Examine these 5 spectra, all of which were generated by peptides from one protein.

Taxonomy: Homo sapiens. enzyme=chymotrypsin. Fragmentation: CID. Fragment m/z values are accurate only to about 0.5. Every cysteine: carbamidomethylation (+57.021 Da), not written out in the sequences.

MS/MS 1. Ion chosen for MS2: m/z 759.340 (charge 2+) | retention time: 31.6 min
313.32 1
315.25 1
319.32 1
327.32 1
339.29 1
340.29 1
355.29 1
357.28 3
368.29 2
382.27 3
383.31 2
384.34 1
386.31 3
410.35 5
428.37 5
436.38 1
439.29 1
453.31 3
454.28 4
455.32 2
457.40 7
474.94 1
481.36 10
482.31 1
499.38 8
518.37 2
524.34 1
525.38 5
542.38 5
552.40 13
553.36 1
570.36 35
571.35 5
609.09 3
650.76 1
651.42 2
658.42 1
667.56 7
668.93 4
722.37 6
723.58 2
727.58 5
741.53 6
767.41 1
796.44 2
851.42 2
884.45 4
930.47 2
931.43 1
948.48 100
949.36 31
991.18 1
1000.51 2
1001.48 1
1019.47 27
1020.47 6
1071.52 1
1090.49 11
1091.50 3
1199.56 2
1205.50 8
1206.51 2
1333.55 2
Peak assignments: 518.37 = y4; 722.37 = y6 +GM[Oxidation]; 948.48 = y8 +PE; 1019.47 = y9 +A; 1090.49 = y10 +A; 1205.50 = y11 +D; 428.37 = b5; 499.38 = b6 +A; 570.36 = b7 +A; 796.44 = b9 +PE; 1000.51 = b11 +GM[Oxidation]; 1071.52 = b12 +A; 1199.56 = b13 +Q; 668.93 = b14(2+) +H; 930.47 = y8-H2O; 410.35 = b5-H2O; 481.36 = b6-H2O; 552.40 = b7-H2O; 542.38 = a7; 482.31 = b6-H2O isotope; 553.36 = b7-H2O isotope; 571.35 = b7 isotope; 949.36 = y8 isotope; 1020.47 = y9 isotope; 1091.50 = y10 isotope; 1206.51 = y11 isotope
Plausible peptides: {"ALGADAAPEGM[Oxidation]AQHY": "99%"}

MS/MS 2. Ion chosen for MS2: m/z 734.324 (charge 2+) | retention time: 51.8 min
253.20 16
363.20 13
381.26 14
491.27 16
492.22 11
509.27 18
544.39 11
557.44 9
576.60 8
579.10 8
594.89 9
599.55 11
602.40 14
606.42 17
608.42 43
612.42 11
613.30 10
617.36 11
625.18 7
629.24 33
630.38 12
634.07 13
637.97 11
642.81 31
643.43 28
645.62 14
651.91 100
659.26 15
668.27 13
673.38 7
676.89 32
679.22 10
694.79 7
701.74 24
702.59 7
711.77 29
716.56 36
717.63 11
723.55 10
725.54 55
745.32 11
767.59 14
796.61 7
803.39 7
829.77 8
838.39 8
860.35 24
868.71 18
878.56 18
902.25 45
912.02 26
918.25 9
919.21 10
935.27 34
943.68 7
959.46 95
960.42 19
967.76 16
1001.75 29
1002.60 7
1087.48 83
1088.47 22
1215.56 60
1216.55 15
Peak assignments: 253.20 = y2 +SF; 381.26 = y3 +Q; 509.27 = y4 +Q; 608.42 = y5 +V; 838.39 = y7 +DD; 1088.47 = y9 +SY; 745.32 = b6; 860.35 = b7 +D; 959.46 = b8 +V; 1087.48 = b9 +Q; 544.39 = b9(2+); 1215.56 = b10 +Q; 651.91 = b11(2+) +S; 491.27 = y4-H2O; 602.40 = a5; 363.20 = y3-H2O or b3-NH3; 725.54 = precursor-H2O(2+); 960.42 = b8 isotope; 1216.55 = b10 isotope
Plausible peptides: {"LHESYDDVQQSF": "99%"}

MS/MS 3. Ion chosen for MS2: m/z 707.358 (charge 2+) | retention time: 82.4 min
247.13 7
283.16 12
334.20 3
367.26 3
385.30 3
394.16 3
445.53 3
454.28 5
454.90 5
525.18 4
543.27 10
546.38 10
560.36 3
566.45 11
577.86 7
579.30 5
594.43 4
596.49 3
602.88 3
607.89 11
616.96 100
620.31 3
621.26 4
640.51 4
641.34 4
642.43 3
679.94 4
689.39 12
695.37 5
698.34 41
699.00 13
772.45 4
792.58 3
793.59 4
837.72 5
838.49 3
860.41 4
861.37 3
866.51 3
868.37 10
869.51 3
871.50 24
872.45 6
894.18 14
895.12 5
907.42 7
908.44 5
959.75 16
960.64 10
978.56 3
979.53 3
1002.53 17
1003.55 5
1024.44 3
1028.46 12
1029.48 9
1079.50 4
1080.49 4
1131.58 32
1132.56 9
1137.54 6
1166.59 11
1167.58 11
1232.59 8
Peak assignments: 283.16 = y2 +TY; 543.27 = y4 +ME; 868.37 = y7 +PEV; 1024.44 = y8 +R; 1137.54 = y9 +L; 546.38 = b4; 772.45 = b6 +PE; 871.50 = b7 +V; 1002.53 = b8 +M; 1131.58 = b9 +E; 566.45 = b9(2+); 1232.59 = b10 +T; 394.16 = y3-H2O; 525.18 = y4-H2O; 616.96 = b10(2+) or y10-H2O(2+); 698.34 = precursor-H2O(2+); 869.51 = y7 isotope; 872.45 = b7 isotope; 1003.55 = b8 isotope; 1132.56 = b9 isotope
Plausible peptides: {"YILRPEVMETY": "99%"}

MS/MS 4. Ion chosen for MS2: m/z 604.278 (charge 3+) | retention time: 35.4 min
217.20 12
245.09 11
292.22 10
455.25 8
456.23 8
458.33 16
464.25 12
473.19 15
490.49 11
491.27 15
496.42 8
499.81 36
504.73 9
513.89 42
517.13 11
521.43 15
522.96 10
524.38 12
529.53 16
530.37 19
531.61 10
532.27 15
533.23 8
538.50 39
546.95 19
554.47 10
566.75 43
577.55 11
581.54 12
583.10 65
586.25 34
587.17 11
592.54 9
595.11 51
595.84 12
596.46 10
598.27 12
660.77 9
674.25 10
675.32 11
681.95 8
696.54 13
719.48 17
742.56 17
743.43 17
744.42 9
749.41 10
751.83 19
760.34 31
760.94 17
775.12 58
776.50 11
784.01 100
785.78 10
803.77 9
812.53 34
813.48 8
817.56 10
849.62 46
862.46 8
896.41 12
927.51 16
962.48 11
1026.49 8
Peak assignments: 292.22 = y2 +SW; 491.27 = y4 +AK; 749.41 = y6 +EE; 896.41 = y7 +F; 719.48 = y11(2+); 784.01 = y12(2+) +E; 849.62 = y13(2+) +M; 566.75 = y13(3+); 245.09 = b2 +IM; 458.33 = b7(2+); 596.46 = b9(2+) +FE; 660.77 = b10(2+) +E; 696.54 = b11(2+) +A; 760.34 = b12(2+) +K; 803.77 = b13(2+) +S; 217.20 = a2; 522.96 = b8-H2O(2+) or y12(3+); 598.27 = precursor-H2O(3+)
Plausible peptides: {"IMEM[Oxidation]KHEFEEAKSW": "99%"}

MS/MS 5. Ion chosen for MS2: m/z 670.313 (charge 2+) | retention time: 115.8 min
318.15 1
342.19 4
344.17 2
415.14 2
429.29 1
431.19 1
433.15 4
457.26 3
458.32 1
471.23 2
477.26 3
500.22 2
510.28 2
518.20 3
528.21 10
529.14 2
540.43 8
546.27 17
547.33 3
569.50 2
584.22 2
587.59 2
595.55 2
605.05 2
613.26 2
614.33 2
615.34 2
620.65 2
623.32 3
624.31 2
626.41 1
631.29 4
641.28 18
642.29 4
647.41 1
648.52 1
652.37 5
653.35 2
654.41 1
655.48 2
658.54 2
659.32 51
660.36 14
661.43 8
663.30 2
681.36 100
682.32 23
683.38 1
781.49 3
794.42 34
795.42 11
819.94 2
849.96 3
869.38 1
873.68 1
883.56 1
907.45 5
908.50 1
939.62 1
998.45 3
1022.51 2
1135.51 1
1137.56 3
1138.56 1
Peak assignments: 342.19 = y2 +HW; 471.23 = y3 +E; 584.22 = y4 +L; 681.36 = y5 +P; 794.42 = y6 +L; 907.45 = y7 +L; 1022.51 = y8 +D; 1137.56 = y9 +D; 433.15 = b4; 546.27 = b5 +L; 659.32 = b6 +L; 998.45 = b9 +PLE; 415.14 = b4-H2O; 528.21 = b5-H2O; 641.28 = b6-H2O; 518.20 = a5; 631.29 = a6; 529.14 = b5-H2O isotope; 547.33 = b5 isotope; 660.36 = b6 isotope; 682.32 = y5 isotope; 795.42 = y6 isotope; 908.50 = y7 isotope; 1138.56 = y9 isotope
Plausible peptides: {"SDDDLLPLEHW": "99%"}

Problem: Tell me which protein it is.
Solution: Mannosyl-oligosaccharide 1,2-alpha-mannosidase IA (MAN1A1, P33908).

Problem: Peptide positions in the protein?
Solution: IMEMKHEFEEAKSW (250-263), ALGADAAPEGMAQHY (483-497), YILRPEVMETY (542-552), LHESYDDVQQSF (594-605), SDDDLLPLEHW (619-629).

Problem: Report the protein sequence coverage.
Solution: Covered: 63 of 653 residues = 10%.